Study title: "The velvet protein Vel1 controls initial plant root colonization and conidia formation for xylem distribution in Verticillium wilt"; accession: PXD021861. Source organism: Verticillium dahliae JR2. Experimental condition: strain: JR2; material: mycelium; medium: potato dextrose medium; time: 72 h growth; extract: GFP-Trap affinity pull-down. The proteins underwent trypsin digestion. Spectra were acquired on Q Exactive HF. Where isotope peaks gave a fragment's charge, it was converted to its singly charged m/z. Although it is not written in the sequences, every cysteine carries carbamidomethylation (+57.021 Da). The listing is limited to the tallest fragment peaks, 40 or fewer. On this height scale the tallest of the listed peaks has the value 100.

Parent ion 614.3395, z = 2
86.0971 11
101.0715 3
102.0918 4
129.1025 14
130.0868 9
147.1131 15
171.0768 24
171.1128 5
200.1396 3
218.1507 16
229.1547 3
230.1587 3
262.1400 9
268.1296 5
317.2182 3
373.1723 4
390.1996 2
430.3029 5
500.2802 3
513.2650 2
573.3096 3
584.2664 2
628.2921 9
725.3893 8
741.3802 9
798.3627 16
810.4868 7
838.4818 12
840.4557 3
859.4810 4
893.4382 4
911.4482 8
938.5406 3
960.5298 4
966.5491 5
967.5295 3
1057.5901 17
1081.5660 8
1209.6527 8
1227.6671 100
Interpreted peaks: 147.11 y1 +K | 262.14 y2 +D | 390.20 y3 +Q | 500.28 b4 | 725.39 b7 +PAG | 838.48 b8 +L | 966.55 b9 +Q | 1081.57 b10 +D | 129.10 y1-H2O | 130.09 y1-NH3 | 373.17 y3-NH3 | 810.49 a8 | 938.54 a9 | 1227.67 p | 86.10 imm. L/I | 101.07 imm. Q
Best candidate: RLETPAGLQDK
Est. probability: 99%
Could also be: none close
Modified residues: none
Molecular formula: C52H90N16O18
Theoretical neutral mass: 1226.6619 Da
Precursor mass error: +2.1 ppm
Backbone bonds with an ion: 5 of 10
Residues whose order the peaks leave open: R1-T4, P5-G7